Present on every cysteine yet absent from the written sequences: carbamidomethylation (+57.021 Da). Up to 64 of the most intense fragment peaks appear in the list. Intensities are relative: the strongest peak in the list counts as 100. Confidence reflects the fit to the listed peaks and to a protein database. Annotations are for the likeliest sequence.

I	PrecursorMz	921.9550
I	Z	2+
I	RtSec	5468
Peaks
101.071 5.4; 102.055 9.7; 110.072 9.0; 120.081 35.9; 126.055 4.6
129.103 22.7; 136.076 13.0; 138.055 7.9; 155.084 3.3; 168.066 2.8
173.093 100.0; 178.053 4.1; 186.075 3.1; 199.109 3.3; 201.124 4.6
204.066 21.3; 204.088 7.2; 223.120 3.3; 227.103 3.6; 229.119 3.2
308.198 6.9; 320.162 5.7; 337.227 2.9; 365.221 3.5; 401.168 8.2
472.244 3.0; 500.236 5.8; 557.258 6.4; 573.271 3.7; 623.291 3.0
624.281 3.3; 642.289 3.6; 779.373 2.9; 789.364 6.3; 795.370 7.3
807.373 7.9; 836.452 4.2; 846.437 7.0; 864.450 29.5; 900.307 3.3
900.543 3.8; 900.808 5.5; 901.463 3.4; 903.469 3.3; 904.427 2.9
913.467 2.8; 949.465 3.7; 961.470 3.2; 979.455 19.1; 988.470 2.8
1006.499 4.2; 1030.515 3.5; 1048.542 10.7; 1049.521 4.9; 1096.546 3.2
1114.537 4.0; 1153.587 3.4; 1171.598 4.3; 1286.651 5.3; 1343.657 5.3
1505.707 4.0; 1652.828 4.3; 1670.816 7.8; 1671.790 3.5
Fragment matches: 173.093 = y2, 120.081 = immonium F, 864.450 = b9, 979.455 = y10, 1048.542 = b11, 401.168 = b4, 1670.816 = b17, 795.370 = y8, 846.437 = b9-H2O, 308.198 = int. PPI, 557.258 = b6, 500.236 = b5, 320.162 = y3, 1286.651 = y13, 1343.657 = y14, 201.124 = a2, 836.452 = a9, 573.271 = int. PSPGFS, 1030.515 = b11-H2O, 365.221 = int. GPPI, 229.119 = b2, 472.244 = a5
First choice: DLGDVGPPIPSPGFSSFPG
Confidence: probable, 90%
Formula: C85H123N19O27
Mass error: +6.4 ppm
Explained intensity: 56%
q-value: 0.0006
Source protein: Olfactomedin-4 (OLFM4, Q6UX06)

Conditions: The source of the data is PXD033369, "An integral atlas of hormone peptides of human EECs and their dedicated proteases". The sample originates from Homo sapiens. Experimental condition: genotype: CPE knockout. No protease was added before measurement. Spectrometer: Orbitrap Exploris 480.